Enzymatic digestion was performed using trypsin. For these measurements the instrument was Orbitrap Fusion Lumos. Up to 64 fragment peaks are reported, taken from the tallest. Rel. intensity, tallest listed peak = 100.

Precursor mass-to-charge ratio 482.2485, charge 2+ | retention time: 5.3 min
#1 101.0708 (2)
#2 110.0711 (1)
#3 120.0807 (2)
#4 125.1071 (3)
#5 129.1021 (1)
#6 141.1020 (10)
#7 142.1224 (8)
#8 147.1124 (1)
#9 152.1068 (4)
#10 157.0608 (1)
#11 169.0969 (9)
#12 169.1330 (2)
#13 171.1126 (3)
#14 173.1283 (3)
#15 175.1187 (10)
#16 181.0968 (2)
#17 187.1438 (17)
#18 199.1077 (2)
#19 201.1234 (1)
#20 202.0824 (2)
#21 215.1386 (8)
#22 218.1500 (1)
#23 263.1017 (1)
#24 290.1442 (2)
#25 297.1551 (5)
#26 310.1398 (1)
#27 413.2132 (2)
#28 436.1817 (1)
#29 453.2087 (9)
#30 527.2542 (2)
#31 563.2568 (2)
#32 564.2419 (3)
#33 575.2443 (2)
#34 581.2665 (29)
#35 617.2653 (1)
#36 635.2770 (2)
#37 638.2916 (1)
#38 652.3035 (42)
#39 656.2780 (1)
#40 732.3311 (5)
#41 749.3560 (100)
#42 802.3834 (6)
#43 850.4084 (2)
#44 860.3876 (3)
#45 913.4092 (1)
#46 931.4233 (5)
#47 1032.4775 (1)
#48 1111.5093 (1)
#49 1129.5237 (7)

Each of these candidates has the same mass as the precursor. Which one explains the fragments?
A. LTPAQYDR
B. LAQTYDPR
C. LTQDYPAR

Which one? A, LTPAQYDR. Series b and y, matched ions: 8 for A, 2 for B and 4 for C.

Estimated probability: 99%
Matched peaks: 101.0708 [Q immonium] | 141.1020 [internal-PA-CO] | 169.0969 [internal-PA] | 171.1126 [internal-TP-CO] | 175.1187 [y1] | 181.0968 [internal-TP-H2O] | 187.1438 [a2] | 199.1077 [internal-TP] | 215.1386 [b2] | 290.1442 [y2] | 297.1551 [internal-PAQ] | 436.1817 [y3-NH3] | 453.2087 [y3] | 563.2568 [y4-H2O] | 564.2419 [y4-NH3] | 575.2443 [internal-PAQYD] | 581.2665 [y4] | 635.2770 [y5-NH3] | 652.3035 [y5] | 732.3311 [y6-NH3] | 749.3560 [y6] | 850.4084 [y7]